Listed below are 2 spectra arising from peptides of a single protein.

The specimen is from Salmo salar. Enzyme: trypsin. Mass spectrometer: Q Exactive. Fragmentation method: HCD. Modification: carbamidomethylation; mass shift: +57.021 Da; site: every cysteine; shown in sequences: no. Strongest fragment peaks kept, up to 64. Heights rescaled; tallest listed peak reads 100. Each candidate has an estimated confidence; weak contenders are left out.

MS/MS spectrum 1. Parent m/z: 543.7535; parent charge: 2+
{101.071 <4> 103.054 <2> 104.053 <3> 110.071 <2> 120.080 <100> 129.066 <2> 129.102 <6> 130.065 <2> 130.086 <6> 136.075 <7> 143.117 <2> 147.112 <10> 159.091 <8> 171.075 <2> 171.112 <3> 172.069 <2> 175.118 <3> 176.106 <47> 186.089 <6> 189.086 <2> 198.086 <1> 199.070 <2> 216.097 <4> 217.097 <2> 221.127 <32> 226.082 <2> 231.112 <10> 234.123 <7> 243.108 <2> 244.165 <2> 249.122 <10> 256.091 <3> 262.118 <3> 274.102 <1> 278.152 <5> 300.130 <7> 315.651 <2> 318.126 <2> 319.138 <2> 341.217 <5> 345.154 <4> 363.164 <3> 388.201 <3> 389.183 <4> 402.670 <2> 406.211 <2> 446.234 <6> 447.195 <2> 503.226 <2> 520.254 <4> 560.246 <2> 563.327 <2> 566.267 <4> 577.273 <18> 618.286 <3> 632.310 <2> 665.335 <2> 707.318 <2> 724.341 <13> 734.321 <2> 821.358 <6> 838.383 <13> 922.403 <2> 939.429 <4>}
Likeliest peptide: FTNFGNQMK - firm, 99%
Assignments:
{101.071 <4>[Q immonium] 103.054 <2>[unknown] 104.053 <3>[M immonium] 110.071 <2>[unknown] 120.080 <100>[F immonium] 129.066 <2>[unknown] 129.102 <6>[y1-H2O] 130.065 <2>[unknown] 130.086 <6>[y1-NH3] 136.075 <7>[unknown] 143.117 <2>[unknown] 147.112 <10>[y1] 159.091 <8>[unknown] 171.075 <2>[unknown] 171.112 <3>[unknown] 172.069 <2>[GN internal] 175.118 <3>[unknown] 176.106 <47>[unknown] 186.089 <6>[unknown] 189.086 <2>[unknown] 198.086 <1>[TN-H2O internal] 199.070 <2>[unknown] 216.097 <4>[TN internal] 217.097 <2>[unknown] 221.127 <32>[a2] 226.082 <2>[unknown] 231.112 <10>[b2-H2O] 234.123 <7>[NF-CO internal] 243.108 <2>[NQ internal] 244.165 <2>[unknown] 249.122 <10>[b2] 256.091 <3>[unknown] 262.118 <3>[NF internal] 274.102 <1>[unknown] 278.152 <5>[y2] 300.130 <7>[GNQ internal] 315.651 <2>[unknown] 318.126 <2>[unknown] 319.138 <2>[NFG internal] 341.217 <5>[unknown] 345.154 <4>[b3-H2O] 363.164 <3>[b3] 388.201 <3>[y3-H2O] 389.183 <4>[y3-NH3] 402.670 <2>[unknown] 406.211 <2>[y3] 446.234 <6>[unknown] 447.195 <2>[FGNQ internal] 503.226 <2>[y4-NH3] 520.254 <4>[y4] 560.246 <2>[y5-NH3] 563.327 <2>[unknown] 566.267 <4>[unknown] 577.273 <18>[y5] 618.286 <3>[unknown] 632.310 <2>[unknown] 665.335 <2>[unknown] 707.318 <2>[y6-NH3] 724.341 <13>[y6] 734.321 <2>[unknown] 821.358 <6>[y7-NH3] 838.383 <13>[y7] 922.403 <2>[y8-NH3] 939.429 <4>[y8]}

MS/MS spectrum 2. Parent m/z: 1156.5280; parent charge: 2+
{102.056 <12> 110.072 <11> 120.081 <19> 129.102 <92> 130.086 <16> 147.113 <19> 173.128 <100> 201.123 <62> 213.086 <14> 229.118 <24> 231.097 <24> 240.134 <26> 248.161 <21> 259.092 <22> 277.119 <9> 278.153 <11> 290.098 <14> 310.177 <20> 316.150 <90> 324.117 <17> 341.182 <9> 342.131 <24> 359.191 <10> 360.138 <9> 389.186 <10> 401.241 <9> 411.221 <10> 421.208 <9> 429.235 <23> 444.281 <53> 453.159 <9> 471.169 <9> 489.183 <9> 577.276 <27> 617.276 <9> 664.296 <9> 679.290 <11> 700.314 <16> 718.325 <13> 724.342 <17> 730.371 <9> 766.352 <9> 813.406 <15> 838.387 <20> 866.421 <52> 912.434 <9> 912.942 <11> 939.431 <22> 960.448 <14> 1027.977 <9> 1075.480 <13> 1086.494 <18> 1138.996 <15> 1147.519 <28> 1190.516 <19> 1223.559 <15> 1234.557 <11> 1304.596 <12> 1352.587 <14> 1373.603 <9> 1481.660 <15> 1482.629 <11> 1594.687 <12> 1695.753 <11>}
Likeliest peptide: EETEKTIEEHFTNFGNQMK - firm, 99%
Assignments:
{102.056 <12>[a1] 110.072 <11>[H immonium] 120.081 <19>[F immonium] 129.102 <92>[y1-H2O] 130.086 <16>[y1-NH3] 147.113 <19>[y1] 173.128 <100>[unknown] 201.123 <62>[unknown] 213.086 <14>[unknown] 229.118 <24>[unknown] 231.097 <24>[a2] 240.134 <26>[unknown] 248.161 <21>[unknown] 259.092 <22>[b2] 277.119 <9>[unknown] 278.153 <11>[y2] 290.098 <14>[unknown] 310.177 <20>[unknown] 316.150 <90>[unknown] 324.117 <17>[unknown] 341.182 <9>[TEK-H2O internal] 342.131 <24>[b3-H2O] 359.191 <10>[TEK internal] 360.138 <9>[b3] 389.186 <10>[y3-NH3] 401.241 <9>[unknown] 411.221 <10>[unknown] 421.208 <9>[unknown] 429.235 <23>[unknown] 444.281 <53>[unknown] 453.159 <9>[unknown] 471.169 <9>[b4-H2O] 489.183 <9>[b4] 577.276 <27>[y5] 617.276 <9>[b5] 664.296 <9>[unknown] 679.290 <11>[unknown] 700.314 <16>[b6-H2O] 718.325 <13>[b6] 724.342 <17>[y6] 730.371 <9>[unknown] 766.352 <9>[unknown] 813.406 <15>[b7-H2O] 838.387 <20>[y7] 866.421 <52>[unknown] 912.434 <9>[y15²⁺] 912.942 <11>[y15²⁺ 13C] 939.431 <22>[y8] 960.448 <14>[b8] 1027.977 <9>[unknown] 1075.480 <13>[unknown] 1086.494 <18>[y9] 1138.996 <15>[unknown] 1147.519 <28>[p-H2O²⁺] 1190.516 <19>[unknown] 1223.559 <15>[y10] 1234.557 <11>[unknown] 1304.596 <12>[unknown] 1352.587 <14>[y11] 1373.603 <9>[b11] 1481.660 <15>[y12] 1482.629 <11>[unknown] 1594.687 <12>[unknown] 1695.753 <11>[y14]}

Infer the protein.
Apolipoprotein C-I (apoc1, A0A1S3N6L4).

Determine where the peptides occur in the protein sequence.
EETEKTIEEHFTNFGNQMK (21-39), FTNFGNQMK (31-39).

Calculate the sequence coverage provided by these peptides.
22% of the sequence (19 out of 87 residues).